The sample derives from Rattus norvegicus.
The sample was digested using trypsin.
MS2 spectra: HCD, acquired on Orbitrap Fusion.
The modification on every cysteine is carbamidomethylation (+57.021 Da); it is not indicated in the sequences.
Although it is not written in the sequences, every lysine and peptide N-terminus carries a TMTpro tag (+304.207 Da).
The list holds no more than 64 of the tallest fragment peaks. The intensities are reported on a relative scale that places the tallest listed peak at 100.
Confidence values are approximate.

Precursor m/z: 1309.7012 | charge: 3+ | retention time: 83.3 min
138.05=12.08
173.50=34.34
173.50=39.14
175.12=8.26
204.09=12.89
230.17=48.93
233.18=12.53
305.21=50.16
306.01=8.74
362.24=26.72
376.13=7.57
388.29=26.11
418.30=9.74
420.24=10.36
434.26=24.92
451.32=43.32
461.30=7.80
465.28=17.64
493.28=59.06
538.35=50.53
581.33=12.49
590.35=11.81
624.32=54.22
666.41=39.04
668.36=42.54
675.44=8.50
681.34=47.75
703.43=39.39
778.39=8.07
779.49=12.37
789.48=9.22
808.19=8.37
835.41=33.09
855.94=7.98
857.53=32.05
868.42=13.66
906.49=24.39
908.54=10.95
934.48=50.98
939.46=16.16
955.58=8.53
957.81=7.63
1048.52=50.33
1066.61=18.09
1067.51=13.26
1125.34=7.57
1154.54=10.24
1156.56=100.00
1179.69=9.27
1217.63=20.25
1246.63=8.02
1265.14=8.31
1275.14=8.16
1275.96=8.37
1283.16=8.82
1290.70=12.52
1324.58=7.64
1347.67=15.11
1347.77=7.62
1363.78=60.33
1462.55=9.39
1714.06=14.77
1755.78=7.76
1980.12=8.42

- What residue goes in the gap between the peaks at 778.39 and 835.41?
  Taking the difference yields 57.02, in agreement with glycine (G), residue mass 57.02.

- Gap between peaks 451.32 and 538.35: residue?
  The two peaks differ by 87.03; this matches serine (S), residue mass 87.03.

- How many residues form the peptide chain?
  The peptide is 29 residues long.

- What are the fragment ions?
  305.21 -> whole tag, 362.24 -> b1, 451.32 -> y1, 465.28 -> a2, 493.28 -> b2, 538.35 -> y2, 590.35 -> y8(2+), 624.32 -> b3, 666.41 -> y3, 681.34 -> b4, 778.39 -> b5, 779.49 -> y4, 789.48 -> int. ENLK, 835.41 -> b6, 906.49 -> a7, 908.54 -> y5, 934.48 -> b7, 1048.52 -> b8, 1066.61 -> y7, 1179.69 -> y8, 1246.63 -> b10, 1290.70 -> y18(2+), 1347.67 -> b11, 1363.78 -> y10

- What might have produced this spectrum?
  GMMGPGVNPTTPESDENLKPSLSAEIQSK - highly likely

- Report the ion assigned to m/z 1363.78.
  m/z 1363.78 is due to y10, that is, the last 10 residues (PSLSAEIQSK), charge 1+.